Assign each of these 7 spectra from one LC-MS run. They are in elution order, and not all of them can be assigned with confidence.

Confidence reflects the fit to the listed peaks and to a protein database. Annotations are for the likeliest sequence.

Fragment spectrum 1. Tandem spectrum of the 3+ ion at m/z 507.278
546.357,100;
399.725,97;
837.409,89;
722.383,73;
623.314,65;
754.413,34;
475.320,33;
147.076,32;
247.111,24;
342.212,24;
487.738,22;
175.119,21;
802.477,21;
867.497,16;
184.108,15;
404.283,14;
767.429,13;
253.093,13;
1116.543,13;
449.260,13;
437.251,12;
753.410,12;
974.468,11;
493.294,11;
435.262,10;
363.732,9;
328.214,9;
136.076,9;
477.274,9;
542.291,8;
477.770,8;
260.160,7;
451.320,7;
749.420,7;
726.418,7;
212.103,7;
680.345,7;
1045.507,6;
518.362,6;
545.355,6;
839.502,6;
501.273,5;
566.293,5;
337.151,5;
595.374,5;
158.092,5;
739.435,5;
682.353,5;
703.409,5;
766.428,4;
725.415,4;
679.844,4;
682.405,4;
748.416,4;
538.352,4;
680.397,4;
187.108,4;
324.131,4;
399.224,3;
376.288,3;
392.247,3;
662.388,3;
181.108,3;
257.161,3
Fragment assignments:
175.119 y1
437.251 y3
566.293 y4
623.314 y5
722.383 y6
837.409 y7
974.468 y8
487.738 y8++
1045.507 y9
1116.543 y10
404.283 b1
475.320 b2
546.357 b3
342.212 b4++
399.725 b5++
449.260 b6++
477.770 b7++
542.291 b8++
158.092 y1-NH3
257.161 y2-NH3
376.288 a1
518.362 a3
501.273 prec-H2O+++
253.093 internal-HD
324.131 internal-AHD
136.076 Y immonium
Suggested sequence: (+304.21)-VAAHDVGEYVR
Certainty: confident
Modified residues: a TMTpro tag on the N-terminus | Calculated monoisotopic mass: 1518.8115 Da | Backbone bonds with an ion: 9 of 10 | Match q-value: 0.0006 | Organism: Mus musculus

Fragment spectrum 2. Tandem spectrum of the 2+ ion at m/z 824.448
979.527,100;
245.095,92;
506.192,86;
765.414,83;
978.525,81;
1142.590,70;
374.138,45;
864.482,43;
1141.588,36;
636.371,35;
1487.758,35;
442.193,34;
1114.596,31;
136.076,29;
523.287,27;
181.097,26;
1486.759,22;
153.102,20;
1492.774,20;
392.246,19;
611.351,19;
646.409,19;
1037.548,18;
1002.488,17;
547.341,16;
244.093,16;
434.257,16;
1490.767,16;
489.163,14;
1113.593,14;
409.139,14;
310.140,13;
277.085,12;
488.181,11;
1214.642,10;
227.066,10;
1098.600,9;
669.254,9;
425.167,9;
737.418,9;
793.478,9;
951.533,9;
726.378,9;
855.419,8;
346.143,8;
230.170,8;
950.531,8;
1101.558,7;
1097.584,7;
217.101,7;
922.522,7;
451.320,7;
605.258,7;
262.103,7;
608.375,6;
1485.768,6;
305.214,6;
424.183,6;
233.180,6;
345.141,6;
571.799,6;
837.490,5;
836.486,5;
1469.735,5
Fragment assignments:
451.320 y1
611.351 y2
726.378 y3
855.419 y4
1002.488 y5
1101.558 y6
1214.642 y7
434.257 b1
547.341 b2
646.409 b3
793.478 b4
922.522 b5
1037.548 b6
305.214 intact tag
Suggested sequence: (+304.21)-ELVFEDC(+57.02)K(+304.21)
Certainty: probable
Modified residues: a TMTpro tag on the N-terminus, carbamidomethylation on C7 and a TMTpro tag on K8 | Calculated monoisotopic mass: 1646.8835 Da | Backbone bonds with an ion: 7 of 7 | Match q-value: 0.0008 | Organism: Mus musculus

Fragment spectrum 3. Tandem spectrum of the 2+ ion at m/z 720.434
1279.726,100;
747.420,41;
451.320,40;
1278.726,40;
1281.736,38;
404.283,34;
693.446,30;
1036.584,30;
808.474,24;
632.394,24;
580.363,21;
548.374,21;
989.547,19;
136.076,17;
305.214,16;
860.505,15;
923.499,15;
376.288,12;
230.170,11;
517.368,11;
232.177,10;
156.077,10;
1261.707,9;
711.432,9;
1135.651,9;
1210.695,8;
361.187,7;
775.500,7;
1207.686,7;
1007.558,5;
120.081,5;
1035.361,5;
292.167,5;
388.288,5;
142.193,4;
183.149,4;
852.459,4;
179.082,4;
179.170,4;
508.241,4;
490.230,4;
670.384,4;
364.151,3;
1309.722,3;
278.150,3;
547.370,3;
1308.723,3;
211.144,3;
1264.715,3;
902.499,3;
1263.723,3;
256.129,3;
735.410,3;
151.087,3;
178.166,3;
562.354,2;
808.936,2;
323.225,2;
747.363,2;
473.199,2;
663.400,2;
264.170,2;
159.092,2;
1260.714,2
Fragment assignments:
451.320 y1
580.363 y2
693.446 y3
808.474 y4
923.499 y5
1036.584 y6
404.283 b1
517.368 b2
632.394 b3
747.420 b4
860.505 b5
989.547 b6
562.354 y2-H2O
376.288 a1
711.432 prec-H2O++
305.214 intact tag
Suggested sequence: (+304.21)-VLDDIEK(+304.21)
Certainty: confident
Modified residues: a TMTpro tag on the N-terminus and a TMTpro tag on K7 | Calculated monoisotopic mass: 1438.8528 Da | Backbone bonds with an ion: 6 of 6 | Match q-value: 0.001 | Organism: Mus musculus

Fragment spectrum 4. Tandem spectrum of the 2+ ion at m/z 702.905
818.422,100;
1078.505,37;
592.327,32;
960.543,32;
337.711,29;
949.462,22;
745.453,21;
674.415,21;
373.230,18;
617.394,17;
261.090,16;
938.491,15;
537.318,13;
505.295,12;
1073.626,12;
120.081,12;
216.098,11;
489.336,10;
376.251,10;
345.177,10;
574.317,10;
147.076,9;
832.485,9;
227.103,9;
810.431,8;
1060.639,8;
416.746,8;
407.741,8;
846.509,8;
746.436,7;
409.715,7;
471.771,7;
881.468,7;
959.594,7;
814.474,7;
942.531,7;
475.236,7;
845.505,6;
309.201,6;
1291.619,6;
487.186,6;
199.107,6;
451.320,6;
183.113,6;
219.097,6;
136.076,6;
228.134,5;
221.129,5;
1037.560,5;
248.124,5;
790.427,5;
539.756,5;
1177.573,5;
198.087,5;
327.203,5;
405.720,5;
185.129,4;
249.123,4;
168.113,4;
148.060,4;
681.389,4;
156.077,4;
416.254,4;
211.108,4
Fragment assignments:
148.060 y1
219.097 y2
376.251 b1
489.336 b2
617.394 b3
674.415 b4
745.453 b5
832.485 b6
960.543 b7
1073.626 b8
814.474 b6-H2O
942.531 b7-H2O
198.087 internal-GAS-H2O
216.098 internal-GAS
Suggested sequence: (+304.21)-ALQGASQIIAE
Certainty: confident
Modified residues: a TMTpro tag on the N-terminus | Calculated monoisotopic mass: 1403.7945 Da | Backbone bonds with an ion: 10 of 10 | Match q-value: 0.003 | Organism: Mus musculus

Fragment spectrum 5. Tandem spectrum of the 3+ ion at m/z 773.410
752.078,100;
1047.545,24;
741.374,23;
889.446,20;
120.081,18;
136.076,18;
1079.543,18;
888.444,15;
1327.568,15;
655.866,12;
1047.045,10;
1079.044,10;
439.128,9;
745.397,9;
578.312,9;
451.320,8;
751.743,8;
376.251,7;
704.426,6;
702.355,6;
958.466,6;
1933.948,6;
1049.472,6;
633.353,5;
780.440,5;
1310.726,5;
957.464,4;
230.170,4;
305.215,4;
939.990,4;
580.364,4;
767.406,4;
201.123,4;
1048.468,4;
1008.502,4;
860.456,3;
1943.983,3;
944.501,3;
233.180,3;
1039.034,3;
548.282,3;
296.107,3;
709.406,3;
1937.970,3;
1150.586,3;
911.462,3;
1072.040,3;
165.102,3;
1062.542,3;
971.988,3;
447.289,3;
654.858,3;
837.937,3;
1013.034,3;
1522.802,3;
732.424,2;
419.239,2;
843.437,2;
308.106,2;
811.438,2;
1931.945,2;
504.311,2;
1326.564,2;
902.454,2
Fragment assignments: no ion series assigned
Suggested sequence: no reliable match

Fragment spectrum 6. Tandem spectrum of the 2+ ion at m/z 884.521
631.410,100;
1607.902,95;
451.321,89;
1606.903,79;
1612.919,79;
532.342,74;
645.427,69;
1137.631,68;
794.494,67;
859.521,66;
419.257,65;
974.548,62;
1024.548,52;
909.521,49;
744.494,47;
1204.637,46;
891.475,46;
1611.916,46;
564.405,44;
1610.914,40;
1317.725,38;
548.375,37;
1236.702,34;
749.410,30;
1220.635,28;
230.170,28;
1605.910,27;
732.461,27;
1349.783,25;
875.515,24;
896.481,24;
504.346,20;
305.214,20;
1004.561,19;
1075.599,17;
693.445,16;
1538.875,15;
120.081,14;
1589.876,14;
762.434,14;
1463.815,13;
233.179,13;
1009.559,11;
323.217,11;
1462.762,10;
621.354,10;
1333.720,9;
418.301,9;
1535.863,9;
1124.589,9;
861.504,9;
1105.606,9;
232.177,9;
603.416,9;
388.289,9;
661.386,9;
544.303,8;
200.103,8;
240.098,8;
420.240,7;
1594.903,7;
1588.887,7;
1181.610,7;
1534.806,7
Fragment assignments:
451.321 y1
564.405 y2
693.445 y3
794.494 y4
909.521 y5
1024.548 y6
1137.631 y7
1236.702 y8
1349.783 y9
419.257 b1
532.342 b2
631.410 b3
744.494 b4
859.521 b5
974.548 b6
1075.599 b7
1204.637 b8
1317.725 b9
504.346 a2
603.416 a3
875.515 prec-H2O++
305.214 intact tag
Suggested sequence: (+304.21)-NLVIDDTELK(+304.21)
Certainty: confident
Modified residues: a TMTpro tag on the N-terminus and a TMTpro tag on K10 | Calculated monoisotopic mass: 1767.0275 Da | Backbone bonds with an ion: 9 of 9 | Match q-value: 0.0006 | Organism: Mus musculus

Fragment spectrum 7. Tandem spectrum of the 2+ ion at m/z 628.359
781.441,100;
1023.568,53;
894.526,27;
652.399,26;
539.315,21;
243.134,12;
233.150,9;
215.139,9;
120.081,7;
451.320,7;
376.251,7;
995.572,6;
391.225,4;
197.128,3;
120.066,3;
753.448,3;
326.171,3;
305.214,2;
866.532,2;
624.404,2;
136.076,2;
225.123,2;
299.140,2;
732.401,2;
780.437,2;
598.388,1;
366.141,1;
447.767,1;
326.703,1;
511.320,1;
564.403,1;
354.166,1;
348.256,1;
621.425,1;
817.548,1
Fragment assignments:
120.066 y1
233.150 y2
376.251 b1
539.315 b2
652.399 b3
781.441 b4
894.526 b5
1023.568 b6
215.139 y2-H2O
348.256 a1
511.320 a2
624.404 a3
753.448 a4
866.532 a5
995.572 a6
225.123 internal-LE-H2O
243.134 internal-LE
136.076 Y immonium
305.214 intact tag
Suggested sequence: (+304.21)-AYLELEIT
Certainty: confident
Modified residues: a TMTpro tag on the N-terminus | Calculated monoisotopic mass: 1254.7032 Da | Backbone bonds with an ion: 7 of 7 | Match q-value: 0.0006 | Organism: Mus musculus

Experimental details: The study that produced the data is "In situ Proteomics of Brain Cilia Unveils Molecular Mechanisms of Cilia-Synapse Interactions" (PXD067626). The sample was taken from Mus musculus. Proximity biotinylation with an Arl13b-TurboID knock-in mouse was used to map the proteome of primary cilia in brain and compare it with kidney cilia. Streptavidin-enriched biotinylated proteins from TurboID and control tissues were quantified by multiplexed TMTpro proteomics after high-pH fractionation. The digest was prepared with trypsin. Tandem mass spectra were obtained by HCD.